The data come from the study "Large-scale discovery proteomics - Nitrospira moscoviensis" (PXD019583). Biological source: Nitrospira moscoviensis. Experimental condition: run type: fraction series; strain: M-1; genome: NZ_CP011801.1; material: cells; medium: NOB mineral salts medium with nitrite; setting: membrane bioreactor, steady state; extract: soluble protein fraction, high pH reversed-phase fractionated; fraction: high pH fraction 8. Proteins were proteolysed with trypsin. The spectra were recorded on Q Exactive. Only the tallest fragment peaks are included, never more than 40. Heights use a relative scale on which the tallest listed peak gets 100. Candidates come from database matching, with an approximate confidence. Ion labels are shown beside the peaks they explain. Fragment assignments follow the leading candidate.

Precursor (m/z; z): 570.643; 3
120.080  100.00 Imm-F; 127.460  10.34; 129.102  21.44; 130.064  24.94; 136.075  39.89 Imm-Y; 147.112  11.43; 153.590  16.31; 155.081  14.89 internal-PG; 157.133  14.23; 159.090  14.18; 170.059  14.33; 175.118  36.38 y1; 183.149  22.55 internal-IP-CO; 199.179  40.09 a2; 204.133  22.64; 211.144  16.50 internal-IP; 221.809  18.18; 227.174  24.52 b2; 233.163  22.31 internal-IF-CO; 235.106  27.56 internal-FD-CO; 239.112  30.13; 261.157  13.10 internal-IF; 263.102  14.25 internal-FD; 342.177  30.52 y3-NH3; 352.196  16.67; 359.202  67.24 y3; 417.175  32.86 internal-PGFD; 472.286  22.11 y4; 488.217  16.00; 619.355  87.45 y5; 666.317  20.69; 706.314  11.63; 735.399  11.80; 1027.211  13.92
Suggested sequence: LLYTPGFDAIFIPSR
Match confidence: strong
PTMs: none; Chemical formula: C83H124N18O21; Calculated mass: 1708.9188 Da; Protein match: Putative Extracellular ligand-binding receptor (NITMOv2_3703, A0A0K2GGK7); Location: 494-508; Taxon: Nitrospira moscoviensis; Neutral mass: 1708.907 Da